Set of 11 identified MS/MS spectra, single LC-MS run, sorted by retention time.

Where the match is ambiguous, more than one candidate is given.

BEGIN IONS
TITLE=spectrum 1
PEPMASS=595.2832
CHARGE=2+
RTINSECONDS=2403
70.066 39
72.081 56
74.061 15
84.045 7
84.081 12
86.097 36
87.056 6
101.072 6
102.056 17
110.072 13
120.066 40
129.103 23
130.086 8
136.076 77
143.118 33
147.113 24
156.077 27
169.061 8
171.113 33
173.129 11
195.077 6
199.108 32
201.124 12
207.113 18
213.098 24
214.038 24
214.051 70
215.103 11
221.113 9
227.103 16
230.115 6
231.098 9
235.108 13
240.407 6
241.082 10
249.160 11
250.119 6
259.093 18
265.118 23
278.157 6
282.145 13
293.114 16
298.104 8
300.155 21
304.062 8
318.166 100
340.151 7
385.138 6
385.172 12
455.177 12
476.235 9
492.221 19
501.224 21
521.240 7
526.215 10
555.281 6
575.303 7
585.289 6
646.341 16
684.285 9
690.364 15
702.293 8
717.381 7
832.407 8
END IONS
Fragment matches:
72.081  Imm-V
147.113  y1
129.103  y1-18
259.093  b2
102.056  a1
646.341  y6
455.177  b4-18
201.124  y2-17
84.081  Imm-K-17
241.082  b2-18
526.215  b5-18
476.235  y4
231.098  a2
832.407  y8
130.086  y1-17
575.303  y5
717.381  y7
340.151  b3-18
84.045  Imm-E-18
Sequence: EEVDAAVEEAK (secure)
Theoretical neutral mass: 1188.5510 Da
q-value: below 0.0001
Species: Cryptococcus neoformans
Measured neutral mass: 1188.552 Da

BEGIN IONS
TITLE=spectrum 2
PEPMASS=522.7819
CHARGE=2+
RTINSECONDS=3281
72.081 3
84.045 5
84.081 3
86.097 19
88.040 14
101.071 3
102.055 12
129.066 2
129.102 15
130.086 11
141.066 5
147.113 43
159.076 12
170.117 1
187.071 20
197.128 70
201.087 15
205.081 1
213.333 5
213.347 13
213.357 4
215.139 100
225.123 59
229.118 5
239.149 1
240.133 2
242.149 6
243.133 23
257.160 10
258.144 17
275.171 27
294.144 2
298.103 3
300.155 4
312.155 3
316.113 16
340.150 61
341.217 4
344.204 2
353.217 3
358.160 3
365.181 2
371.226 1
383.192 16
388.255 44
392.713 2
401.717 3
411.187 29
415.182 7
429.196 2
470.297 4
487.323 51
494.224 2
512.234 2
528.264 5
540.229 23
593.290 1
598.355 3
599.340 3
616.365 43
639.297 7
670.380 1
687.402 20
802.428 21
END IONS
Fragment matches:
215.139  a2
340.150  b3-18
225.123  b2-18
487.323  y4
388.255  y3
147.113  y1
616.365  y5
411.187  b4-18
275.171  y2
243.133  b2
540.229  b5-18
802.428  y7
187.071  int. DA
687.402  y6
86.097  Imm-L/I
258.144  y2-17
316.113  int. DAE
201.087  int. AE
129.102  y1-18
88.040  Imm-D
102.055  a1
159.076  int. DA-28
130.086  y1-17
257.160  y2-18
639.297  b6-18
415.182  int. DAEV
242.149  int. LQ
84.045  Imm-E-18
229.118  int. LD
300.155  int. LDA
470.297  y4-17
341.217  int. VLQ
84.081  Imm-K-17
598.355  y5-18
401.717  y7(2+)
72.081  Imm-V
358.160  b3
101.071  Imm-Q
599.340  y5-17
298.103  int. DAE-18
392.713  y7-18(2+)
429.196  b4
344.204  y6(2+)
670.380  y6-17
371.226  y3-17
Sequence: ELDAEVLQK (secure)
Theoretical neutral mass: 1043.5499 Da
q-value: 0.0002
Species: Cryptococcus neoformans
Measured neutral mass: 1043.549 Da

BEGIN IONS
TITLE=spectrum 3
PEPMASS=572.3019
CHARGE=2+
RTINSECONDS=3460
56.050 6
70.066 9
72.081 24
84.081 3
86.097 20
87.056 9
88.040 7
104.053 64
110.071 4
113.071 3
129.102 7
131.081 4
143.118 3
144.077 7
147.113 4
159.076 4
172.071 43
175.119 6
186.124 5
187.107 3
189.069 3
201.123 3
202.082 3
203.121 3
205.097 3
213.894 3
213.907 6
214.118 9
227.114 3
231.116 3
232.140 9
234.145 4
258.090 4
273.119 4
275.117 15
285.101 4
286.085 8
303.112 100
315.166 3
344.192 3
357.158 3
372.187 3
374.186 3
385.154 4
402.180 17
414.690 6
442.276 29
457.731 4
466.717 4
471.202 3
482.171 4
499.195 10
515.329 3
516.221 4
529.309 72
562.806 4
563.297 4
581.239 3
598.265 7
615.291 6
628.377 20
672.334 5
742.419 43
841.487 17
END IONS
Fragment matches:
303.112  b3
529.309  y5
104.053  Imm-M
172.071  b2
742.419  y7
442.276  y4
72.081  Imm-V
86.097  Imm-L/I
628.377  y6
841.487  y8
402.180  b4
275.117  a3
499.195  b5-17
87.056  a1
232.140  y2
70.066  Imm-P
214.118  int. VN
286.085  b3-17
144.077  a2
598.265  b6-17
615.291  b6
175.119  y1
186.124  int. VN-28
516.221  b5
385.154  b4-17
285.101  b3-18
563.297  precursor-18(2+)
231.116  int. MV
203.121  int. MV-28
189.069  int. GM
374.186  a4
187.107  int. VS
Sequence: NGMVNVSPIGR (secure)
Theoretical neutral mass: 1142.5866 Da
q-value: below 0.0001
Species: Cryptococcus neoformans
Measured neutral mass: 1142.589 Da

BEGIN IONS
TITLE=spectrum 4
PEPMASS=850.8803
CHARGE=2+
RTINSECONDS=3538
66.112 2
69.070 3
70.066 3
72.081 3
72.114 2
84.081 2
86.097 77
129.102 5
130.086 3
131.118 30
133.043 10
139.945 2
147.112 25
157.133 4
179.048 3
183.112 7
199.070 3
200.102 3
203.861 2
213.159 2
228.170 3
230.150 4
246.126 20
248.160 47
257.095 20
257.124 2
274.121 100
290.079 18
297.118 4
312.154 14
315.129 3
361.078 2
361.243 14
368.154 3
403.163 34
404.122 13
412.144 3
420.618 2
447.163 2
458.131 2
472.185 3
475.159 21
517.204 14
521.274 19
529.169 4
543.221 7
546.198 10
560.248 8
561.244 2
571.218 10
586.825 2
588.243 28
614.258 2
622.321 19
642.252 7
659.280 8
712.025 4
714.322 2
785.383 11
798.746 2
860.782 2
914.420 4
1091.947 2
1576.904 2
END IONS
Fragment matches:
274.121  b2
86.097  Imm-L/I
248.160  y2
403.163  b3
588.243  b5
147.112  y1
475.159  int. C(+57.02)ENA
246.126  a2
622.321  y5
521.274  y4
290.079  int. C(+57.02)E
361.243  y3
517.204  b4
404.122  int. C(+57.02)EN
785.383  y6
571.218  b5-17
133.043  Imm-C(cam)
560.248  a5
659.280  b6
642.252  b6-17
129.102  y1-18
230.150  y2-18
914.420  y7
297.118  int. ENA-18
130.086  y1-17
200.102  int. AQ
315.129  int. ENA
257.124  int. NAA
714.322  y12(2+)
84.081  Imm-K-17
Sequence: IC(+57.02)ENAAQEYTC(+57.02)ITK (probable)
Theoretical neutral mass: 1699.7546 Da
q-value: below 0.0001
Species: Cryptococcus neoformans
Measured neutral mass: 1699.746 Da

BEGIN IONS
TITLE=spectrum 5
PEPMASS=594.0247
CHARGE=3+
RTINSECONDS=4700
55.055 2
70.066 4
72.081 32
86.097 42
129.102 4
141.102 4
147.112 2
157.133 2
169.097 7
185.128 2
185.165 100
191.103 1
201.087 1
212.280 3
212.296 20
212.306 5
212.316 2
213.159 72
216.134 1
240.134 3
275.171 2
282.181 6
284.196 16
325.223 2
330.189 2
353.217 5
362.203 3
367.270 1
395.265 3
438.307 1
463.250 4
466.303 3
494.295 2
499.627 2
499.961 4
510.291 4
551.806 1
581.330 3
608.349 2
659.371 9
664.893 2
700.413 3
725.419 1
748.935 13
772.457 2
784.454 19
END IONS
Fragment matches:
185.165  a2
213.159  b2
86.097  Imm-L/I
72.081  Imm-V
784.454  y15(2+)
284.196  b3
748.935  y14(2+)
659.371  y6
169.097  int. AP
282.181  int. IAP
353.217  int. IAPA
141.102  int. AP-28
463.250  y4
70.066  Imm-P
510.291  int. PALID
129.102  y1-18
240.134  int. APA
395.265  int. PALI
362.203  y3
700.413  y13(2+)
772.457  y7
330.189  y6(2+)
608.349  y11(2+)
147.112  y1
664.893  y12(2+)
494.295  y9(2+)
185.128  int. IA
499.627  y14(3+)
275.171  y2
157.133  int. IA-28
216.134  int. SK
551.806  y10(2+)
438.307  int. KLPV
Sequence: VIAPALIDSKLPVTSQK (secure)
Theoretical neutral mass: 1779.0506 Da
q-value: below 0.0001
Species: Cryptococcus neoformans
Measured neutral mass: 1779.052 Da

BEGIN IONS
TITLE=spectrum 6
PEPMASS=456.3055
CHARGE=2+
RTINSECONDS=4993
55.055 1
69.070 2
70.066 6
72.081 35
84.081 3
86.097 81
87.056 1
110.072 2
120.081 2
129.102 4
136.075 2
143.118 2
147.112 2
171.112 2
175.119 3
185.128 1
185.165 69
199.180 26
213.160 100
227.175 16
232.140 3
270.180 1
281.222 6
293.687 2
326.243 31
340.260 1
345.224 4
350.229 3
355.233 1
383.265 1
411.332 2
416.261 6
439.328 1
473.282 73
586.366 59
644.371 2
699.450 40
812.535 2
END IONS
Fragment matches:
213.160  b2
86.097  Imm-L/I
473.282  y5
185.165  a2
586.366  y6
699.450  y7
72.081  Imm-V
326.243  b3
199.180  int. LI-28
227.175  int. LI
416.261  y4
345.224  y3
232.140  y2
175.119  y1
350.229  y7(2+)
812.535  y8
411.332  a4
171.112  int. IG
143.118  int. IG-28
293.687  y6(2+)
439.328  b4
340.260  int. LII
355.233  int. IIGA
185.128  int. AL
Sequence: VLIIGALGR (secure)
Theoretical neutral mass: 910.5964 Da
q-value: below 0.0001
Species: Cryptococcus neoformans
Measured neutral mass: 910.596 Da

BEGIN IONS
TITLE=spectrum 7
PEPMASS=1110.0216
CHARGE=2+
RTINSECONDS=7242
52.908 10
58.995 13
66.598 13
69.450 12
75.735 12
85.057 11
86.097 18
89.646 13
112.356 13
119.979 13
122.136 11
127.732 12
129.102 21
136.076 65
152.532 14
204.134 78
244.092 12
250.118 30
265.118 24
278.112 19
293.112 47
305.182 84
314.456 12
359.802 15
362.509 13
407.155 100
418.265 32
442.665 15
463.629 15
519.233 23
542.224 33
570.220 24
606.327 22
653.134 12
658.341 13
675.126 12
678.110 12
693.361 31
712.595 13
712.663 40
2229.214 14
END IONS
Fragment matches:
407.155  b3
305.182  y3
204.134  y2
136.076  Imm-Y
293.112  b2
542.224  a4
418.265  y4
693.361  y7
250.118  int. NY-28
265.118  a2
570.220  b4
606.327  y6
129.102  y1-18
278.112  int. NY
86.097  Imm-L/I
244.092  int. EN
Sequence: YENYGSTIWSPLDSGMLTGK (probable)
Theoretical neutral mass: 2218.0252 Da
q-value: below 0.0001
Species: Cryptococcus neoformans
Measured neutral mass: 2218.029 Da

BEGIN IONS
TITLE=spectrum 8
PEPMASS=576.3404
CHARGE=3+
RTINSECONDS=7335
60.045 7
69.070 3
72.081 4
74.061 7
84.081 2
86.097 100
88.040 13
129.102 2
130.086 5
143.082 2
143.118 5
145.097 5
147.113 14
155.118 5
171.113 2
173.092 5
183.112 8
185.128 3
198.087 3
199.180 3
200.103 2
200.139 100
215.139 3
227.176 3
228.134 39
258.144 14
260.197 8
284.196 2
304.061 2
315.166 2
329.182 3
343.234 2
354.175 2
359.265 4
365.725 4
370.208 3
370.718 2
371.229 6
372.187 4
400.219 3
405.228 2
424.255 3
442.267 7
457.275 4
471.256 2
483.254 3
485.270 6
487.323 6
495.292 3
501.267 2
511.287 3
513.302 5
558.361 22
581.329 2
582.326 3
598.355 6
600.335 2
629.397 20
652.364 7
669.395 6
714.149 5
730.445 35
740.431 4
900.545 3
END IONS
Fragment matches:
86.097  Imm-L/I
200.139  a2
228.134  b2
730.445  y7
558.361  y5
629.397  y6
147.113  y1
258.144  int. ISG
260.197  y2
652.364  b7-17
74.061  y1(2+)
60.045  Imm-S
442.267  y9-17(2+)
485.270  b5
669.395  b7
371.229  int. ISGL
487.323  y4
598.355  b6
130.086  y1-17
173.092  int. TA
143.118  int. GL-28
145.097  int. TA-28
740.431  b8
359.265  y3
72.081  Imm-V
365.725  y7(2+)
372.187  b4
457.275  a5
370.208  int. AAQV
199.180  int. LL-28
329.182  int. ASGI
215.139  int. IT
900.545  y9
185.128  int. LA
227.176  int. LL
200.103  int. AQ
581.329  b6-17
315.166  b3
354.175  b4-18
171.113  int. GL
284.196  int. GLL
129.102  y1-18
143.082  int. AA
84.081  Imm-K-17
Sequence: NISGLLAASGITAAQVLK (secure)
Theoretical neutral mass: 1725.9989 Da
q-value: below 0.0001
Species: Cryptococcus neoformans
Measured neutral mass: 1725.999 Da

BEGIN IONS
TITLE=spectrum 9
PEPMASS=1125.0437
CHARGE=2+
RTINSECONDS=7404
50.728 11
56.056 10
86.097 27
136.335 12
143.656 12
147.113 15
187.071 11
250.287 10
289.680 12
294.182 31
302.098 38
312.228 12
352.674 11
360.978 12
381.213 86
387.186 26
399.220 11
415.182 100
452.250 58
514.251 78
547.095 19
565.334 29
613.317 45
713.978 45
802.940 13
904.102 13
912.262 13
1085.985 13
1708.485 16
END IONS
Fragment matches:
415.182  b4
381.213  y3
514.251  b5
452.250  y4
613.317  b6
302.098  b3
294.182  y2
565.334  y5
86.097  Imm-L/I
387.186  a4
147.113  y1
312.228  int. IVV
187.071  b2
399.220  int. ADIV
Sequence: DADIVVDC(+57.02)IAASGPDNALASFK (probable)
Theoretical neutral mass: 2248.0682 Da
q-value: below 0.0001
Species: Cryptococcus neoformans
Measured neutral mass: 2248.073 Da

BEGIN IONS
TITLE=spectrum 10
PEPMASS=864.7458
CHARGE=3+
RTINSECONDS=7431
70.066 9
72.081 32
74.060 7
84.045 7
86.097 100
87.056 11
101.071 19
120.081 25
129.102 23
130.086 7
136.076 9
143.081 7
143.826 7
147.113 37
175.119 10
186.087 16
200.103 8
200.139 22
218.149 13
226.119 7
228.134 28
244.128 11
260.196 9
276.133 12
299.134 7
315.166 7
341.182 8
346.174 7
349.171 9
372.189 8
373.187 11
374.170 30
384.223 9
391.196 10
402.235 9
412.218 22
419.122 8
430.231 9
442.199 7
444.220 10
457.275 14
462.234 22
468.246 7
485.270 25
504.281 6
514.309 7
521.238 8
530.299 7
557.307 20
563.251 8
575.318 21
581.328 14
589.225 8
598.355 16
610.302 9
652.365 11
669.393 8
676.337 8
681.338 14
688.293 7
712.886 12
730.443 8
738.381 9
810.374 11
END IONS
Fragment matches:
86.097  Imm-L/I
147.113  y1
72.081  Imm-V
120.081  Imm-F
129.102  y1-18
200.139  y2-18
462.234  b5
575.318  b6
557.307  b6-18
101.071  Imm-Q
186.087  int. AN
681.338  y6
218.149  y2
244.128  b3
373.187  b4-18
810.374  y7
87.056  Imm-N
444.220  b5-18
391.196  b4
610.302  y5
136.076  Imm-Y
738.381  b7
200.103  int. GAA
130.086  y1-17
84.045  Imm-E-18
226.119  b3-18
74.060  y1(2+)
143.081  b2
Sequence: AATFALYGDGAANQGQVFEAFNMAK (probable)
Theoretical neutral mass: 2591.2115 Da
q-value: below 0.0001
Species: Cryptococcus neoformans
Measured neutral mass: 2591.216 Da
Likely co-fragmented peptide: NISGLLAASGITAAQVLK, 2+, precursor 864.01. Ions: b2 228.134, y2 260.196, b3 315.166, b4 372.189, b5 485.270, b6 598.355, b7 669.393, y7 730.443

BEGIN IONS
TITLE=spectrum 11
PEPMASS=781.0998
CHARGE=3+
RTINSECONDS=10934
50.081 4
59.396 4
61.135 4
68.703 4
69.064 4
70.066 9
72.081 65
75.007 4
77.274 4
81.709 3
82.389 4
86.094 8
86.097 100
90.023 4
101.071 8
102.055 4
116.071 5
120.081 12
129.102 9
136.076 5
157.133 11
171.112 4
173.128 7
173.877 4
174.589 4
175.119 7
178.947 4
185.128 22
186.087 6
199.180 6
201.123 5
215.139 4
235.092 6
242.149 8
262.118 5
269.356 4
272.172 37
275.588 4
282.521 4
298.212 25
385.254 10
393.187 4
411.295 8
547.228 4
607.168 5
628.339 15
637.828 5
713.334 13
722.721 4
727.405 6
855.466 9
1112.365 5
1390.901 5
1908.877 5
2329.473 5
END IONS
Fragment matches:
86.097  Imm-L/I
72.081  Imm-V
272.172  y2
298.212  b3
185.128  b2
628.339  y5
157.133  a2
385.254  y3
70.066  Imm-P
855.466  y8
242.149  int. LQ
101.071  Imm-Q
411.295  b4
175.119  y1
173.128  int. LS-28
186.087  int. QG
727.405  y6
136.076  Imm-Y
201.123  int. LS
102.055  Imm-E
171.112  int. IG
Sequence: AILLSAEDYLQGVIGAVNELPR (probable)
Theoretical neutral mass: 2340.2689 Da
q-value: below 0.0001
Species: Cryptococcus neoformans
Measured neutral mass: 2340.278 Da

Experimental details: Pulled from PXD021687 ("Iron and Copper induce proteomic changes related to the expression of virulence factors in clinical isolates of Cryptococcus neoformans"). The sample material stems from Cryptococcus neoformans VNI. Recorded for this sample: strain: clinical isolate 2807 (VNI); material: cytoplasmic protein extract of yeast cells; medium: minimal medium. Digestion protease: trypsin. Acquisition was done on Q Exactive HF.